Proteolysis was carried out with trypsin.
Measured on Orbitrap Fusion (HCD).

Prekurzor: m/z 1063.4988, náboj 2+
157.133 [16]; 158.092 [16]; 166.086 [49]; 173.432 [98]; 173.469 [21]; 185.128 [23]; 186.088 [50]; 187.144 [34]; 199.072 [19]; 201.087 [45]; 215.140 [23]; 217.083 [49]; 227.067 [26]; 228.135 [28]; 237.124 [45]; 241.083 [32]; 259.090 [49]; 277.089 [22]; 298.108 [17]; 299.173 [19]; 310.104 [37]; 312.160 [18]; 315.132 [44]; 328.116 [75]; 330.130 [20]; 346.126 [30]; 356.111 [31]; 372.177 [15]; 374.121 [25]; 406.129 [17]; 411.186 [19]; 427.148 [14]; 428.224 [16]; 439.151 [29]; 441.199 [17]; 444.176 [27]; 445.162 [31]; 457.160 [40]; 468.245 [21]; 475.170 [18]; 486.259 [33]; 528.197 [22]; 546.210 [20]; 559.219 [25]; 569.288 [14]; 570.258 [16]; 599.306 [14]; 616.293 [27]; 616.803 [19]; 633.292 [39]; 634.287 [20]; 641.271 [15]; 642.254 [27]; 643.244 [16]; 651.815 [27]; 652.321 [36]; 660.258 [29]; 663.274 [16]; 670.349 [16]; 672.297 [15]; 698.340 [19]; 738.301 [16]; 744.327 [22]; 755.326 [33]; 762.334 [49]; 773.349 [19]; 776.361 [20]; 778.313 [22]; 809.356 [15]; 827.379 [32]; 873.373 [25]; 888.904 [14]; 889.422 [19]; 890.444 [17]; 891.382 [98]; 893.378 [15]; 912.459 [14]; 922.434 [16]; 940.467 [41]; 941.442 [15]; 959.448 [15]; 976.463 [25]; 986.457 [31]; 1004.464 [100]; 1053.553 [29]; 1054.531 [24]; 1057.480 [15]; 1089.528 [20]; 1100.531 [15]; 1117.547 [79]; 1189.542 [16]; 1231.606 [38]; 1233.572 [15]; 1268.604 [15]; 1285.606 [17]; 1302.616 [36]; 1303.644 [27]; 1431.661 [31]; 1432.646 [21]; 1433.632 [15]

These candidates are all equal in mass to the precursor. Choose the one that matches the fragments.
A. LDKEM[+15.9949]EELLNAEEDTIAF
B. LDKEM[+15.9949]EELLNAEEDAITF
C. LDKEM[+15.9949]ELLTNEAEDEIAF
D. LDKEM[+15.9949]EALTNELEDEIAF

It's A: LDKEM[+15.9949]EELLNAEEDTIAF.

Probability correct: 0.99
Identified fragments:
1004.464	b(8)
891.382	b(7)
1117.547	b(9)
328.116	internal EDT-H2O
166.086	y(1)
762.334	b(6)
237.124	y(2)
315.132	internal NAE
940.467	b(8)-CH4SO
633.292	b(5)
1231.606	b(10)
1302.616	b(11)
652.321	b(11)++ 13C
486.259	b(4)
827.379	b(7)-CH4SO
1431.661	b(12)
356.111	internal EED-H2O
986.457	b(8)-H2O
346.126	internal EDT
1053.553	b(9)-CH4SO
616.293	b(10)++
651.815	b(11)++
444.176	internal NAEE
374.121	internal EED
976.463	a(8)
873.373	b(7)-H2O
744.327	b(6)-H2O
468.245	b(4)-H2O
330.130	internal AEE
698.340	b(6)-CH4SO
299.173	internal LNA
475.170	internal EEDT
406.129	internal EM[+15.9949]E
1285.606	b(11)-NH3
372.177	internal EEL
1100.531	b(9)-NH3
888.904	b(15)++